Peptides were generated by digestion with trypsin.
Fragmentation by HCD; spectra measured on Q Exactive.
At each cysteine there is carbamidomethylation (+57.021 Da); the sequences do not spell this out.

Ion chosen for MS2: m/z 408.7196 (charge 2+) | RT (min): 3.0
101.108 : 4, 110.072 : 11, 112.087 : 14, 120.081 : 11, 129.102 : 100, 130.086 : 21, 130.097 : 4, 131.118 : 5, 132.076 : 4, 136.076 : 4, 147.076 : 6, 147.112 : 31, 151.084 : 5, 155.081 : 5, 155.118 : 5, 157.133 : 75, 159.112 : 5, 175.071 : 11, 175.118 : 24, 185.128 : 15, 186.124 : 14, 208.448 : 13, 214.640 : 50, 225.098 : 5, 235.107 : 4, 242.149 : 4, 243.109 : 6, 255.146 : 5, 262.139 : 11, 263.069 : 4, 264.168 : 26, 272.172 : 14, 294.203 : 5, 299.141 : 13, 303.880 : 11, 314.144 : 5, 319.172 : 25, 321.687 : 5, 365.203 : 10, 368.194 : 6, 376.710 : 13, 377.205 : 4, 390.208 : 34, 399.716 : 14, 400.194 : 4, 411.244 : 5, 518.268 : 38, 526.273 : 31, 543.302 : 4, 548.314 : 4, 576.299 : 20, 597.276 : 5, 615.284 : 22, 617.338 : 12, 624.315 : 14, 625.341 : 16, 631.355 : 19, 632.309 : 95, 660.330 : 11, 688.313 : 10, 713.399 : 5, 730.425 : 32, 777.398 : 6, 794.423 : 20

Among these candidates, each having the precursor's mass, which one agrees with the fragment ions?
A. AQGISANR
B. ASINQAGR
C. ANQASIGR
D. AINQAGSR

Option: D; peptide: AINQAGSR. The b and y ion matches total 2 for A, 1 for B, 3 for C and 6 for D.

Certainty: confident
Assigned peaks:
mz,ion
632.309,y6
157.133,a2
518.268,y5
390.208,y4
319.172,y3
175.118,y1
615.284,y6-NH3
185.128,b2
399.716,parent-H2O^2
624.315,b7-H2O
112.087,immonium R-NH3
314.144,int. NQA